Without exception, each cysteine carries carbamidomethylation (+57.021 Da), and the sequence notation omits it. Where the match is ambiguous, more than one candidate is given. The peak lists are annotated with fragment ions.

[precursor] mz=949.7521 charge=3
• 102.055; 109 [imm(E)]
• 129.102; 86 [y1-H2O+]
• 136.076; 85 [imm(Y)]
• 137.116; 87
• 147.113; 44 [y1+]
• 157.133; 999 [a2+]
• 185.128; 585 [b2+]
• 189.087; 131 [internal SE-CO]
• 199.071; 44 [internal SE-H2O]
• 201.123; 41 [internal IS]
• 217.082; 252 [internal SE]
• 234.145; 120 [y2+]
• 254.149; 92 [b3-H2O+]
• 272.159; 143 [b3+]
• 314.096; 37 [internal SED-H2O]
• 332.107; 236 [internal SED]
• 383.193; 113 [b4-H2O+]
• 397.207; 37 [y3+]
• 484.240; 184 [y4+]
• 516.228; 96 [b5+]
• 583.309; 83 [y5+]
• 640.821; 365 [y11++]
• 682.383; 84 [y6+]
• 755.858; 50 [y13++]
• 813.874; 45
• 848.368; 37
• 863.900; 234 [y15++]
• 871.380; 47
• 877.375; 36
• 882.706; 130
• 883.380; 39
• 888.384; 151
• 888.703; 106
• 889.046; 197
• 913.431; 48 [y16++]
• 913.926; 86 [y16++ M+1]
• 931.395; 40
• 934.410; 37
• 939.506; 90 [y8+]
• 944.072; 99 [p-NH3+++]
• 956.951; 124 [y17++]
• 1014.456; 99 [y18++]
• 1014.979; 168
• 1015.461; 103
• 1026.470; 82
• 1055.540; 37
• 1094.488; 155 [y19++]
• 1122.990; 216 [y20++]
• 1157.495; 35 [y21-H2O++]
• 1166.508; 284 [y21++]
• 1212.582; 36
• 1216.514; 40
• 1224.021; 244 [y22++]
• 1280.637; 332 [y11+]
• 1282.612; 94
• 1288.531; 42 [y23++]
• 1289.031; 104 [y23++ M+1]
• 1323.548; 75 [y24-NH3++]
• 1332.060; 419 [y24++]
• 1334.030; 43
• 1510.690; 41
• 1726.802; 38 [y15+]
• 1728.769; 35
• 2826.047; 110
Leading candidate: AISEDSGCDSVTDTEPEDEKVVSYSK
Conf.: near certain, 99%
From protein: Phosphoinositide 3-kinase adapter protein 1 (PIK3AP1, Q6ZUJ8); Location: 140-165; Protein's organism: Homo sapiens

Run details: Species sampled: Homo sapiens. The sample: material: prostate tissue (FFPE radical prostatectomy); extract: whole cell protein extract, SAX fractionated; method: Super-SILAC spike-in reference, Q Exactive. Proteins were subjected to digestion with trypsin. For these spectra the fragmentation method was HCD.